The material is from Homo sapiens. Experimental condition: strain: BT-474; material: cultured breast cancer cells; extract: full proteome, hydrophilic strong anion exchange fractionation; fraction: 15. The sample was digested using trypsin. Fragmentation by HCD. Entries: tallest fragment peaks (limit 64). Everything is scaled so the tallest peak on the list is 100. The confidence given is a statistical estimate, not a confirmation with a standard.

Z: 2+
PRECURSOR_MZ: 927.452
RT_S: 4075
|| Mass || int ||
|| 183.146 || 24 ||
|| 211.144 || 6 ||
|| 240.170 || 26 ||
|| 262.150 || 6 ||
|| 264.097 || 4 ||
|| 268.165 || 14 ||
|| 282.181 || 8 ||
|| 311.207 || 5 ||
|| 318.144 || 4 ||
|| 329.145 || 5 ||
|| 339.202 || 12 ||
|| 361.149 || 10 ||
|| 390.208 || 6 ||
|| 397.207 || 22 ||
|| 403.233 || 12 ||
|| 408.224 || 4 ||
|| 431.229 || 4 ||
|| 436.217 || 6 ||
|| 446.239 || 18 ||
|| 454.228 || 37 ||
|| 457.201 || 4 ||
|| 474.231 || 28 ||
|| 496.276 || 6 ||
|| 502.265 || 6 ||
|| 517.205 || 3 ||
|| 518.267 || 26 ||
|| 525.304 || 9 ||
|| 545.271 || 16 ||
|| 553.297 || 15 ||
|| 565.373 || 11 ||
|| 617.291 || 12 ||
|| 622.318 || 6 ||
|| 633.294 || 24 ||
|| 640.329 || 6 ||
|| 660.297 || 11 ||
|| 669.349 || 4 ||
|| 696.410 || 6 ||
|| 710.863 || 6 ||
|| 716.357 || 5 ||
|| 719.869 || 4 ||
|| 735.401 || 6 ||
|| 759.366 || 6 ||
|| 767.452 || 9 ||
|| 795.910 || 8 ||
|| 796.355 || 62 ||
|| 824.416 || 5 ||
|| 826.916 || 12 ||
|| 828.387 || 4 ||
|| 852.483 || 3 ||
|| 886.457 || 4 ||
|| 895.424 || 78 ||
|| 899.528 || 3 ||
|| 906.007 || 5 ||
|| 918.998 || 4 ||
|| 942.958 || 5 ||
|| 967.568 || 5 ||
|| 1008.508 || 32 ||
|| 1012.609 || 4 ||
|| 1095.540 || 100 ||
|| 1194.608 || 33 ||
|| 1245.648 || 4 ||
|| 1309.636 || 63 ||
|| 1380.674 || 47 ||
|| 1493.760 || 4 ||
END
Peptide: [+43.0058]-YGPIADVSIVYDQQSR, probability 0.99
Mods: carbamylation on the N-terminus
Elemental formula: C81H124N22O28
Calculated monoisotopic mass: 1852.8955 Da
Explained intensity: 70%
Backbone bonds with an ion: 14 of 15
Protein: Transformer-2 protein homolog beta (TRA2B, P62995)
Location: 141-156
Observed mass: 1852.889 Da
Peak identities: y2 (262.150), y3 (390.208), y4 (518.267), y5 (633.294), y6 (796.355), y7 (895.424), y8 (1008.508), y9 (1095.540), y10 (1194.608), y11 (1309.636), y12 (1380.674), y13 (1493.760), y14^2 (795.910), y15^2 (824.416), b2 (264.097), b3 (361.149), b4 (474.231), b5 (545.271), b6 (660.297), b7 (759.366), b8-H2O (828.387), a4 (446.239), internal PI (211.144), internal GPI (268.165), internal PIA (282.181), internal GPIA (339.202), internal PIAD (397.207), internal PIADV (496.276)